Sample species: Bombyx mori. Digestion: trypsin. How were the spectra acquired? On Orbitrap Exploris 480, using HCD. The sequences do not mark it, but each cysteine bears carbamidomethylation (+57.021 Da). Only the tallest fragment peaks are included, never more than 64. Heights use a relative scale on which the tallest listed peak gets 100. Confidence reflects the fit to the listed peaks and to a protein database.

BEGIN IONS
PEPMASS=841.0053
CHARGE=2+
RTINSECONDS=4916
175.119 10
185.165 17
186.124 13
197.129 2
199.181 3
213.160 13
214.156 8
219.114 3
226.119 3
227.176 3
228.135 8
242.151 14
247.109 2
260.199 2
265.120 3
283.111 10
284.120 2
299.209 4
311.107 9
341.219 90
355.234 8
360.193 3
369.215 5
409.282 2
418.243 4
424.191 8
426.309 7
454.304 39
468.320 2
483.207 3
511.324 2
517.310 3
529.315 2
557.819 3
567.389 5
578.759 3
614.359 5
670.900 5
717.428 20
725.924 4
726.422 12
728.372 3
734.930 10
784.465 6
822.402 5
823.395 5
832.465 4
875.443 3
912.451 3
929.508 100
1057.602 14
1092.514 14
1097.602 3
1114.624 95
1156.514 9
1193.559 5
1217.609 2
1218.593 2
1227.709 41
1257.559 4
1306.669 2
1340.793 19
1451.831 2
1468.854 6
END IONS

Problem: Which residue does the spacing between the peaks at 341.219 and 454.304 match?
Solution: The peaks are 113.085 apart, matching leucine or isoleucine (L/I) with residue mass 113.084.

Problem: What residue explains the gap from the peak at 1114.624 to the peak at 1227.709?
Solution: The peaks are 113.085 apart, matching leucine or isoleucine (L/I) with residue mass 113.084.

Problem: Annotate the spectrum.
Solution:
m/z 175.119: y1 +R
m/z 418.243: y4 +SGV
m/z 517.310: y5 +V
m/z 717.428: y7 +SI
m/z 929.508: y9 +PD
m/z 1057.602: y10 +K
m/z 1114.624: y11 +G
m/z 557.819: y11++
m/z 1227.709: y12 +I
m/z 614.359: y12++
m/z 1340.793: y13 +L
m/z 670.900: y13++
m/z 1468.854: y14 +Q
m/z 734.930: y14++
m/z 784.465: y15++ +V
m/z 213.160: b2 +IV
m/z 341.219: b3 +Q
m/z 454.304: b4 +L
m/z 567.389: b5 +I
m/z 1097.602: y11-NH3
m/z 1451.831: y14-NH3
m/z 725.924: y14-H2O++
m/z 726.422: y14-NH3++
m/z 185.165: a2
m/z 426.309: a4
m/z 186.124: internal GK
m/z 199.181: internal LI-CO
m/z 214.156: internal QL-CO
m/z 227.176: internal LI
m/z 228.135: internal VQ
m/z 242.151: internal QL
m/z 299.209: internal IGK
m/z 355.234: internal QLI

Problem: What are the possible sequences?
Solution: IVQLIGKPDSIVSGVR (99%)

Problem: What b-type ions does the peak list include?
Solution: b2, b3, b4 and b5.

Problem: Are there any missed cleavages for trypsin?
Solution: None present.